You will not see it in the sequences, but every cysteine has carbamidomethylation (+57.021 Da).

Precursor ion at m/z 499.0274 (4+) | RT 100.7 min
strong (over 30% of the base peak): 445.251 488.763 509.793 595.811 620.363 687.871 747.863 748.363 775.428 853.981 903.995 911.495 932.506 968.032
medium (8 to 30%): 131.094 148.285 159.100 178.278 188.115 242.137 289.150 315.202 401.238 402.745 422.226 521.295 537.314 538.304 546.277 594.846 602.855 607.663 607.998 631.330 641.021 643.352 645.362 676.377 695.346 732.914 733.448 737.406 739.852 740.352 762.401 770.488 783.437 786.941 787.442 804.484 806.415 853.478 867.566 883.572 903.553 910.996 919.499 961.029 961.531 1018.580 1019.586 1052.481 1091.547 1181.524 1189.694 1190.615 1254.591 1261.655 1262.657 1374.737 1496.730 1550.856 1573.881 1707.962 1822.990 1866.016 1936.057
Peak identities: 537.314 y5 | 1936.057 y18 | 131.094 z1 | 188.115 z2 | 422.226 z4 | 521.295 z5 | 620.363 z6 | 733.448 z7 | 804.484 z8 | 402.745 z8²⁺ | 903.553 z9 | 1018.580 z10 | 509.793 z10²⁺ | 538.304 z11²⁺ | 594.846 z12²⁺ | 676.377 z13²⁺ | 775.428 z15²⁺ | 853.478 z16²⁺ | 910.996 z17²⁺ | 607.663 z17³⁺ | 289.150 c3 | 445.251 c4 | 643.352 c6 | 806.415 c7 | 919.499 c8 | 488.763 c9²⁺ | 1091.547 c10 | 546.277 c10²⁺ | 1190.615 c11 | 595.811 c11²⁺ | 1261.655 c12 | 631.330 c12²⁺ | 1374.737 c13 | 687.871 c13²⁺ | 737.406 c14²⁺ | 786.941 c15²⁺ | 903.995 c17²⁺ | 932.506 c18²⁺ | 1019.586 z10+H | 1189.694 z12+H | 1550.856 z15+H | 607.998 z17³⁺ 13C | 787.442 c15²⁺ 13C | 853.981 z16²⁺ 13C | 1262.657 c12 13C
First choice: GVDRTPYLGDVAIVVHPGK, probability 0.99
Mods: none
Precursor error: +0.6 ppm
Explained intensity: 62%
Cleavages seen: 15 of 18
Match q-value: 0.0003
From protein: Dihydropyrimidinase-related protein 5 (Dpysl5, Q9EQF6)
Neutral mass: 1992.080 Da

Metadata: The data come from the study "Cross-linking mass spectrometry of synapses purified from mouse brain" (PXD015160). The biological source of the sample is Mus musculus. Recorded for this sample: material: hippocampal synaptosomes; treatment: DSSO cross-linking. Digested with trypsin. Which instrument and fragmentation? LTQ Orbitrap and ETD.